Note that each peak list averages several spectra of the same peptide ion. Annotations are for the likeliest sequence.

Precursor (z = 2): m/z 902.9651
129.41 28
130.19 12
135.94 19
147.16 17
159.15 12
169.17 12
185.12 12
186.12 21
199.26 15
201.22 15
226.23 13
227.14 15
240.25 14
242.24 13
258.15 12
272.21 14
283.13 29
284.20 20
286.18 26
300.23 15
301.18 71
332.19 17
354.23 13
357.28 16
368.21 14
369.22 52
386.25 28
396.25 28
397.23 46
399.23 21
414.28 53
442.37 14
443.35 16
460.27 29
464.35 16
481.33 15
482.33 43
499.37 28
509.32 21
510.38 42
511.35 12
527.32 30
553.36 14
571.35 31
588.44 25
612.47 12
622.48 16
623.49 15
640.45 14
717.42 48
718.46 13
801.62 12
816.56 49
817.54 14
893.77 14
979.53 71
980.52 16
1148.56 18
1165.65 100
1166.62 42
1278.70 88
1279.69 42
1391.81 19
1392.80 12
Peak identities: 147.16 is y1 +K; 332.19 is y3 +NA; 460.27 is y4 +Q; 588.44 is y5 +Q; 717.42 is y6 +E; 816.56 is y7 +V; 979.53 is y8 +Y; 1165.65 is y9 +W; 1278.70 is y10 +I; 1391.81 is y11 +I; 186.12 is b2 +QG; 301.18 is b3 +D; 414.28 is b4 +L; 527.32 is b5 +I; 640.45 is b6 +I; 201.22 is y2-NH3; 442.37 is y4-H2O; 443.35 is y4-NH3; 571.35 is y5-NH3; 1148.56 is y9-NH3; 169.17 is b2-NH3; 283.13 is b3-H2O; 396.25 is b4-H2O; 397.23 is b4-NH3; 509.32 is b5-H2O; 510.38 is b5-NH3; 622.48 is b6-H2O; 386.25 is a4; 499.37 is a5; 612.47 is a6; 159.15 is imm. W; 511.35 is b5-NH3 13C; 718.46 is y6 13C; 817.54 is y7 13C; 980.52 is y8 13C; 1166.62 is y9 13C; 1279.69 is y10 13C; 1392.80 is y11 13C
Proposed peptide: QGDLIIWYVEQQNAK [99%]
PTMs: none | Molecular formula: C82H125N21O25 | Order taken from the database: Q1-G2, N13-A14

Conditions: Organism(s): Zea mays. Fragmentation technique: HCD. The fragment scans are low resolution (about ±0.5 m/z).